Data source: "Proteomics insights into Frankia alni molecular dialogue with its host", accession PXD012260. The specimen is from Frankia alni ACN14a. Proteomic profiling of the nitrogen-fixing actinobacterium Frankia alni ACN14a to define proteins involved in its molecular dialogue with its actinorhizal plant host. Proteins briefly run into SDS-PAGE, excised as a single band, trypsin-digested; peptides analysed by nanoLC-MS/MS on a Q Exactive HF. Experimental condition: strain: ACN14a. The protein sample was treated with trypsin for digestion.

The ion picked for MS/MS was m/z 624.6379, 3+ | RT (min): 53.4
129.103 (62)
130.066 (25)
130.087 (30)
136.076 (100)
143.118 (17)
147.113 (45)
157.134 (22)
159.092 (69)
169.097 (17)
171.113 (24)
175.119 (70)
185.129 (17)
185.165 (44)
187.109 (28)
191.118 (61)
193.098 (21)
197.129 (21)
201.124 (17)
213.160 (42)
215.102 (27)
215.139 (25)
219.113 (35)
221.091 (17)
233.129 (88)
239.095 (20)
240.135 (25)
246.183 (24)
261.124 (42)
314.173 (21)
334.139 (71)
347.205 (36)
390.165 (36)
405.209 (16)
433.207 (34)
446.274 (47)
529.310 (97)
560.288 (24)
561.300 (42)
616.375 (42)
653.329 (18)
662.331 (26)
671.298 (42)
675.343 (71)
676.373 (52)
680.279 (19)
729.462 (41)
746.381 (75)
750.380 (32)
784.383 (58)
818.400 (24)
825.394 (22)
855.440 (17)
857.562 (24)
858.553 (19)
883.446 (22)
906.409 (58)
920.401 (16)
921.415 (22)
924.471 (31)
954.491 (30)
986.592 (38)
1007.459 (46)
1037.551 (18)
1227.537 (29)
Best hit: AFDVVLGYTC(+57.02)ANDVTAR (99%)
Elemental formula: C81H126N22O27S | Theoretical neutral mass: 1870.8883 Da | Precursor mass error: +1.9 ppm | Share of listed intensity explained: 35% | Bonds covered: 12 of 16 | From protein: 2-hydroxyhepta-2,4-diene-1,7-dioate isomerase (FRAAL5836, Q0RDK1) | Measured neutral mass: 1870.892 Da | Stretches of unproven order: A1-F2, V5-L6, G7-Y8, T15-A16
Assignments:
Imm-Y: 136.076
y1: 175.119
a2: 191.118
b2: 219.113
int(DVV): 314.173
b3: 334.139
y3: 347.205
b4: 433.207
y4: 446.274
y5: 561.300
y6: 675.343
y7: 746.381
y15-H2O++: 818.400
y8: 906.409
y9: 1007.459
y11: 1227.537